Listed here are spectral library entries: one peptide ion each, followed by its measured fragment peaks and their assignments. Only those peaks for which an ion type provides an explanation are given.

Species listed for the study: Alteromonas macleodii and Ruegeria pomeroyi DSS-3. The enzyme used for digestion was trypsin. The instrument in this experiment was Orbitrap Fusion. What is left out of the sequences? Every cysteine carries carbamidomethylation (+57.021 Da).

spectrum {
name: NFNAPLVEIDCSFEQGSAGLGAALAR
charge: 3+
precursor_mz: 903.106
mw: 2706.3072
# mass/charge	rel. int.	Ion
171.112	18	internal GL
175.119	47	y1
183.149	17	internal PL-28
186.087	13	internal NA
211.144	22	internal PL
228.134	13	internal GLG
229.118	16	internal VE
234.123	26	a2
235.107	13	internal SF
246.155	19	y2
262.118	60	b2
310.213	14	internal PLV
376.161	43	b3
430.276	21	y4
439.257	27	internal PLVE
447.198	47	b4
501.314	12	y5
527.292	12	y12-18^2
558.336	81	y6
657.338	15	b6
671.414	20	y7
728.440	100	y8
739.375	15	b7-17
756.401	18	b7
799.478	46	y9
885.446	17	b8
943.532	96	y11
1071.592	45	y12
1200.642	23	y13
}
Estimated probability: 0.99